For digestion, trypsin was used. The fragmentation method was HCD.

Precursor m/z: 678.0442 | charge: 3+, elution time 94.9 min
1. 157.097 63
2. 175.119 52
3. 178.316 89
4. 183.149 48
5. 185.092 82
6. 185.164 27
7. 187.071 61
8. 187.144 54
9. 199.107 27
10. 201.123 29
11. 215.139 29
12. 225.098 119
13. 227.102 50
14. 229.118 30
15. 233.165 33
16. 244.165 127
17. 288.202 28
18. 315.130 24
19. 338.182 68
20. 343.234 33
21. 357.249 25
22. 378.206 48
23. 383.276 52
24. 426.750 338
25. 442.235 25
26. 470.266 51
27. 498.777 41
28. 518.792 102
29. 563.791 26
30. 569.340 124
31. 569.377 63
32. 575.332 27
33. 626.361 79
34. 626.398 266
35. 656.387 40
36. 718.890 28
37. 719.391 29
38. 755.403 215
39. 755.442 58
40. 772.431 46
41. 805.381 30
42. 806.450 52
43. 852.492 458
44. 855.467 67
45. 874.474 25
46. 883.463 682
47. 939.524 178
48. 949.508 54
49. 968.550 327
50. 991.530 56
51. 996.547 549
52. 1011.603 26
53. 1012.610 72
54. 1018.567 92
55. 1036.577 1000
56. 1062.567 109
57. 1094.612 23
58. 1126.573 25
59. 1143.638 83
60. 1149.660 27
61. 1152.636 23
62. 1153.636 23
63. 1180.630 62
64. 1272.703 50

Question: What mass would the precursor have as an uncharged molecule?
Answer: 2031.111 Da, i.e. (m/z − 1.00728) × 3.

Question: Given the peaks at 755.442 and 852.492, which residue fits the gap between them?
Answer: gap=97.050; residue=proline (P); residue mass=97.053

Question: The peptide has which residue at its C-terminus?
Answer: Arginine, R.

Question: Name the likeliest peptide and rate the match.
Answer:
1. RLLGEGEQLPSPEGPLAIR - confident

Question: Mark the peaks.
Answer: 175.119 y1, 288.202 y2, 569.377 y5, 626.398 y6, 755.442 y7, 852.492 y8, 426.750 y8^2, 939.524 y9, 470.266 y9^2, 1036.577 y10, 518.792 y10^2, 1149.660 y11, 575.332 y11^2, 383.276 b3, 569.340 b5, 626.361 b6, 755.403 b7, 378.206 b7^2, 883.463 b8, 442.235 b8^2, 996.547 b9, 498.777 b9^2, 1180.630 b11, 1018.567 y10-18, 855.467 a8, 968.550 a9, 1152.636 a11, 157.097 internal PS-28, 185.092 internal PS, 187.071 internal GE, 199.107 internal PE-28, 227.102 internal PE, 315.130 internal GEQ, 1153.636 a11 13C
Likely co-fragmented peptide: SHLVVLGNAAHSLHPIAGQGFNLSLR (4+), giving 225.098 b2, 338.182 b3, 806.450 y7, 991.530 y9, 1062.567 y10, 1272.703 y12